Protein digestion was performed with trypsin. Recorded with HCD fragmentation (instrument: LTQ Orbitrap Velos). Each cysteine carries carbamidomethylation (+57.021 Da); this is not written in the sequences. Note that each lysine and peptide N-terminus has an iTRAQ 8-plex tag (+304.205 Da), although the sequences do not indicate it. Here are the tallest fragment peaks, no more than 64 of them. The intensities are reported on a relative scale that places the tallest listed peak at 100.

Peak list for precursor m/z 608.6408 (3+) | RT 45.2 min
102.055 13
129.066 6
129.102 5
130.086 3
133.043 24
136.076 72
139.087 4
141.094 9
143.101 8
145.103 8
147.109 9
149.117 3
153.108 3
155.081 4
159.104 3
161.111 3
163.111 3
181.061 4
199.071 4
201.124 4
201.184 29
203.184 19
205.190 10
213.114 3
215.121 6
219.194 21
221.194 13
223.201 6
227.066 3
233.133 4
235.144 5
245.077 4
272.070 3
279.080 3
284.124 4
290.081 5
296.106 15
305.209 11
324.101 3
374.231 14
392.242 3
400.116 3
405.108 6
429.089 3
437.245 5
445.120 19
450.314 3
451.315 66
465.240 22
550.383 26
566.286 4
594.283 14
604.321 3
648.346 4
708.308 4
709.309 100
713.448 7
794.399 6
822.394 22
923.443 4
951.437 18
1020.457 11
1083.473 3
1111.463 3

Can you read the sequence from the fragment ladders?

The uncharged mass of the precursor at m/z 608.6408 (3+) is 1822.901 Da.

We read the y series from the C-terminus, starting from water plus a proton (19.018):
y1 451.315: +432.297 = K(+304.21)
y2 550.383: +99.068 = V
y3 713.448: +163.065 = Y
Final y -> MH+: 1110.46 = a stretch that the mass alone does not identify

Here is the b series, read from the N-terminus and starting from a proton (1.007):
b1 465.240: +464.233 = C(+57.02) with the terminal +304.21
b2 594.283: +129.043 = E
b3 709.309: +115.026 = D
b4 822.394: +113.085 = L/I
b5 951.437: +129.043 = E
b6 1111.463: +160.026 = C(+57.02)
From the last b ion to the whole peptide (MH+, less water): 694.43 = a stretch that the mass alone does not identify

Calculated mass 1822.905 Da; matched peptide CEDLECYVK. Telling L from I takes more than these masses.

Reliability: 99%
Peak assignments: {"imm. E": 102.055, "imm. C(cam)": 133.043, "imm. Y": 136.076, "internal ED-H2O": 227.066, "internal ED": 245.077, "internal EC-H2O": 272.070, "internal EC": 290.081, "internal CY-CO": 296.106, "whole tag": 305.209, "internal CY": 324.101, "y4²⁺": 437.245, "y1": 451.315, "b1": 465.240, "y2": 550.383, "a2": 566.286, "b2": 594.283, "b3": 709.309, "y3": 713.448, "a4": 794.399, "b4": 822.394, "a5": 923.443, "b5": 951.437, "a6": 1083.473, "b6": 1111.463}